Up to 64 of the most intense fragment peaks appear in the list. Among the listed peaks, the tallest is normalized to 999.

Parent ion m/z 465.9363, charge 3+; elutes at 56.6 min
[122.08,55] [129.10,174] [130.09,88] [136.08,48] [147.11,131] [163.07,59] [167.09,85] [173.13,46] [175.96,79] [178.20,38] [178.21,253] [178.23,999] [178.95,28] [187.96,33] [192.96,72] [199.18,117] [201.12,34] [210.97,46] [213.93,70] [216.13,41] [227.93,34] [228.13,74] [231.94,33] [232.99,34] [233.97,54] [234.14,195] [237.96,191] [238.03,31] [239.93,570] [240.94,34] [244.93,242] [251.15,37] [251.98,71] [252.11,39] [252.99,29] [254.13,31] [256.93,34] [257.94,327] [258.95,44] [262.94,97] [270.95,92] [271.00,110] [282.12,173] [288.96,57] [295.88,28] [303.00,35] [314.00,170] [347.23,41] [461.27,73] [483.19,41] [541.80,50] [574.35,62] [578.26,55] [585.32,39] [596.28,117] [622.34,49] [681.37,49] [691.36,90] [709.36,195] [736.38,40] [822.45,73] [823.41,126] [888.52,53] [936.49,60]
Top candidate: LISH(+57.02)GGSLLNLSK
Confidence: leaning
Could also be: nothing close
Interpreted peaks: y1 +K (147.11); y2 +S (234.14); y3 +L (347.23); y4 +N (461.27); y5 +L (574.35); y9 (888.52); y10++ +H(+57.02) (541.80); y11++ +S (585.32); b6 (622.34); b7 +S (709.36); b8 +L (822.45); y1-H2O (129.10); y1-NH3 (130.09); y2-H2O (216.13); b7-H2O (691.36); a2 (199.18); a7 (681.37)

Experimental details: The sample comes from Arabidopsis thaliana. Protein digestion was performed with trypsin. The spectra were recorded with HCD fragmentation.